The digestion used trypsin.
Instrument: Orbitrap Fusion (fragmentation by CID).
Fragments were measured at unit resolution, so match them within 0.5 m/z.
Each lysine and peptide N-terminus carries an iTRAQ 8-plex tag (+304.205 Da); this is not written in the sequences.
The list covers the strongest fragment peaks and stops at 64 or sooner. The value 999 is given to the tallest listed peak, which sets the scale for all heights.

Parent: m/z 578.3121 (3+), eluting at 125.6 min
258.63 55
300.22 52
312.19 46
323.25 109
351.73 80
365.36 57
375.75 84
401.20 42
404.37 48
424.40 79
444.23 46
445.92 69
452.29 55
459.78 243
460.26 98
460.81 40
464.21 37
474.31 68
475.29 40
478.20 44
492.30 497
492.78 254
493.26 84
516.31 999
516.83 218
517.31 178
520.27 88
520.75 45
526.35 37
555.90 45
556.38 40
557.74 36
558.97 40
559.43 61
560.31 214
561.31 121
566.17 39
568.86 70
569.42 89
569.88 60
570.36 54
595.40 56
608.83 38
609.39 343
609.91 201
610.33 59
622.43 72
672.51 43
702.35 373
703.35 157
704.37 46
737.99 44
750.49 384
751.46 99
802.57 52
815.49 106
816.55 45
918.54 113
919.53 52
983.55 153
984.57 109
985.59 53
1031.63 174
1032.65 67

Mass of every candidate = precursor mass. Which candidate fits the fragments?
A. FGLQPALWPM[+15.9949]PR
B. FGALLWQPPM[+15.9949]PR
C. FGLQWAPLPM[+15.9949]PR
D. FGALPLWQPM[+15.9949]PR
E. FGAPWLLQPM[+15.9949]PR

Answer: A

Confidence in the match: high, 99%
Fragment matches:
- y4 2+, 258.63
- y5 2+, 351.73
- b4 2+, 375.75
- y3-H2O, 401.20
- b1, 452.29
- b6 2+, 459.78
- y8 2+, 492.30
- y4, 516.31
- y9 2+, 556.38
- b8 2+, 609.39
- b3, 622.43
- y5, 702.35
- y5 isotope, 703.35
- b4, 750.49
- b4 isotope, 751.46
- y6, 815.49
- y6 isotope, 816.55
- b6, 918.54
- b6 isotope, 919.53
- y8, 983.55
- y8 isotope, 984.57
- b7, 1031.63
- b7 isotope, 1032.65